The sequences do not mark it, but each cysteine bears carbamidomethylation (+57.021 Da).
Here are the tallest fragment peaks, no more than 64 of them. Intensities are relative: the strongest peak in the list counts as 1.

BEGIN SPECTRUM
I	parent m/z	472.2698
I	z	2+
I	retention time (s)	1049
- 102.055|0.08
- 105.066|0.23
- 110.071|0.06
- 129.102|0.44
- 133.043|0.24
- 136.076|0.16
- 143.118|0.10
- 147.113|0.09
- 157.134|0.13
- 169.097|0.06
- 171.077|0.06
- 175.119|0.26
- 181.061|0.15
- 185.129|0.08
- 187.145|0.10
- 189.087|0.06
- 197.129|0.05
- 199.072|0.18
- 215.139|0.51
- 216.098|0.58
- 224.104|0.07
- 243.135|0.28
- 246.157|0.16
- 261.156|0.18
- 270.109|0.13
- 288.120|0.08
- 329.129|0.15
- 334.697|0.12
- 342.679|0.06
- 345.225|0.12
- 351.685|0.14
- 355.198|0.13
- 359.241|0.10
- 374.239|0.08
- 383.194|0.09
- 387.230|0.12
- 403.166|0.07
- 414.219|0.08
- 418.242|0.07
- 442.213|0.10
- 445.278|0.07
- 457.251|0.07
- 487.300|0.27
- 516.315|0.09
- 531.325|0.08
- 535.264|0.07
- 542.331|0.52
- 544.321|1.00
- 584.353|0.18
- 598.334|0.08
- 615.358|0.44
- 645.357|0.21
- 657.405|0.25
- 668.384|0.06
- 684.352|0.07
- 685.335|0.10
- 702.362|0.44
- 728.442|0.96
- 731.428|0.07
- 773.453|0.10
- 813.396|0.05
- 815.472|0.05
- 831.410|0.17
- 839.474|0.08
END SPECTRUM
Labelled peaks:
ion	m/z
y1+	175.119
y2+	246.157
y3+	359.241
y4+	487.300
y5+	615.358
y6+	728.442
b2+	216.098
y5-NH3+	598.334
y7-NH3+	839.474
b2-NH3+	199.072
Top candidate: SQLQQLAR
Match probability: 99%
Molecular formula: C39H70N14O13; Bonds covered: 6 of 7; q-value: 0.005; Measured neutral mass: 942.525 Da

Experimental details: Source organism: Arabidopsis thaliana. Sample conditions: material: whole seedlings; time: 11 days old. The protease used was trypsin. Measured on Orbitrap Fusion Lumos (HCD).